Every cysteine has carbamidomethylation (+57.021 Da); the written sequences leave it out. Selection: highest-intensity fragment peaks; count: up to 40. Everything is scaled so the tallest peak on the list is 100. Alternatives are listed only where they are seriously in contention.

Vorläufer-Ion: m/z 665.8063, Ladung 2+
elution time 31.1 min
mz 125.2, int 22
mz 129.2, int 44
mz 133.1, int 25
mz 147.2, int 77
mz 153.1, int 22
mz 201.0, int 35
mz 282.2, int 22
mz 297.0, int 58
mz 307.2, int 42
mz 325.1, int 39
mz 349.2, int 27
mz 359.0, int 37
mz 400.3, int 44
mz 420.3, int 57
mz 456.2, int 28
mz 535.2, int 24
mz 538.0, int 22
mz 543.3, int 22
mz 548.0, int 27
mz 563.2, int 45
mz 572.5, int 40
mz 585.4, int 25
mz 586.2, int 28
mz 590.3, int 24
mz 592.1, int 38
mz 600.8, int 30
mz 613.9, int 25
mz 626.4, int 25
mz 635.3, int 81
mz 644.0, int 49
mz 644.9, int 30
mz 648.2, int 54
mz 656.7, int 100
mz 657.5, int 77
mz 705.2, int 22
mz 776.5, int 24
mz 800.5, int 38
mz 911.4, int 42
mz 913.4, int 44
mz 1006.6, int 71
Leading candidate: [+43.0058]-SGHTEAAVDLCK
P(correct): 0.70
Lower-ranked matches: something else 0.30
Annotation: {"precursor-H2O²⁺": 656.7, "y1": 147.2, "y9": 1006.6, "a3": 297.0, "y3": 420.3, "y1-H2O": 129.2, "b9": 911.4, "y2": 307.2, "y10²⁺": 572.5, "b3": 325.1, "y11²⁺": 600.8, "b9²⁺": 456.2, "b7²⁺": 349.2, "b6": 626.4, "y7": 776.5, "y4": 535.2}

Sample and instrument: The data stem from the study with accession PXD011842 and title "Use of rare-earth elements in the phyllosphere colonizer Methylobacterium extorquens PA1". The sample material stems from Methylorubrum extorquens PA1. Recorded for this sample: strain: PA1; material: bacterial cells. Protease: trypsin. Precursors were fragmented using HCD; instrument: Orbitrap Fusion. Fragment masses are of low resolution, good to about 0.5 m/z.